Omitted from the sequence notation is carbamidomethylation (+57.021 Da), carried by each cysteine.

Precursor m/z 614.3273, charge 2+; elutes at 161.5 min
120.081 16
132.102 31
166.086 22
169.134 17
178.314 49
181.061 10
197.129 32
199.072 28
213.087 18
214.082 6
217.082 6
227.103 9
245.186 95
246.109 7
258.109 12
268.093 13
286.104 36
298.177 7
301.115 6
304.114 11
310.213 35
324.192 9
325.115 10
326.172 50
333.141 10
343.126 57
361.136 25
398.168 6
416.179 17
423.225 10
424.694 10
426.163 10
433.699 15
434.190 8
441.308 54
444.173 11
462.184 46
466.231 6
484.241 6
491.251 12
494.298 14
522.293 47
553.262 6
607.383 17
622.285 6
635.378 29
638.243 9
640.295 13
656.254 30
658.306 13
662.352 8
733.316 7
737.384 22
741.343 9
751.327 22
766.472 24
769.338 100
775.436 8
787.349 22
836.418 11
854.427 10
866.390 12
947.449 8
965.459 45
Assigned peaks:
132.102 y1
169.134 int PV-CO
197.129 int PV
199.072 b2-H2O
213.087 int PD
217.082 b2
245.186 y2
246.109 int SGT
286.104 b3-H2O
304.114 b3
310.213 int LPV
326.172 int PDL
333.141 a4
343.126 b4-H2O
361.136 b4
423.225 int PDLP
434.190 a5
441.308 y4
444.173 b5-H2O
462.184 b5
522.293 int PDLPV
635.378 int PDLPVL
656.254 b7-H2O
766.472 y7
769.338 b8-H2O
787.349 b8
866.390 b9-H2O
965.459 b10-H2O
Top hit: [Acetyl]-SSSGTPDLPVLL, near certain
Molecular formula: C54H90N12O20 | Monoisotopic mass: 1226.6394 Da | Intensity explained: 67% | Bonds covered: 7 of 11 | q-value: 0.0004 | From protein: Aldehyde dehydrogenase 1A1 (ALDH1A1, P00352) | Position in protein: 2-13 | Measured neutral mass: 1226.640 Da | Residues the ladder does not order: S1-S2, P6-L8, P9-V10

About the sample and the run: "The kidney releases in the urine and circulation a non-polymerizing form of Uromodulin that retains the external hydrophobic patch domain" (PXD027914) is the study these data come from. The biological source of the sample is Homo sapiens. Conditions of this sample: method: Orbitrap Fusion Lumos, chymotrypsin digest, EThcD. The digest was prepared with chymotrypsin. For these spectra the fragmentation method was HCD.